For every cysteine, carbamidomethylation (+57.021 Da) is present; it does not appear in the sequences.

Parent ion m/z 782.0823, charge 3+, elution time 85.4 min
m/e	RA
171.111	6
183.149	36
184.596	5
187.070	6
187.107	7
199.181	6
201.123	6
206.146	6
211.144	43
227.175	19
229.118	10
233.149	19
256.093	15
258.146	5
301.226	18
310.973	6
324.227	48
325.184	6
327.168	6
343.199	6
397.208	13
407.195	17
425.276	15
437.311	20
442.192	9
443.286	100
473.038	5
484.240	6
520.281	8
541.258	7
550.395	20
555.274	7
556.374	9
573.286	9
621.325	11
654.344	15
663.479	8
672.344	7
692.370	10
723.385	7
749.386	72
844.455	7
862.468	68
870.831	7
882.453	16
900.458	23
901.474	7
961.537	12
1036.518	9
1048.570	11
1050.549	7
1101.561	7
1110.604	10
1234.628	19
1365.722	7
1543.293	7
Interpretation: IDVSGTVLDPIGESVIGATIMEK
Match confidence: very high, 99%
Mods: none | Elemental formula: C102H174N24O36S | Monoisotopic mass: 2343.2243 Da | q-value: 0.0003 | Species: Segatella baroniae
Annotated peaks: 749.386 [y7]; 862.468 [y8]; 211.144 [internal PI]; 183.149 [internal PI-CO]; 900.458 [b9]; 1234.628 [y12]; 407.195 [y3]; 882.453 [b9-H2O]; 654.344 [b7-H2O]; 397.208 [b4-H2O]; 961.537 [y9]; 621.325 [y5]; 1048.570 [y10]; 1110.604 [b11]; 229.118 [b2]; 692.370 [y6]; 573.286 [b6]; 520.281 [y4]; 555.274 [b6-H2O]; 187.107 [internal VS]; 844.455 [y8-H2O]; 171.111 [internal IG]; 343.199 [internal IGAT]; 484.240 [internal PIGES]; 187.070 [internal GE]; 201.123 [a2]; 258.146 [y2-H2O]

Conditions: Species: Segatella baroniae B14. Recorded for this sample: strain: B14; material: cells; medium: M2-B. The enzyme used for digestion was trypsin. Spectra from Q Exactive HF, fragmentation method HCD.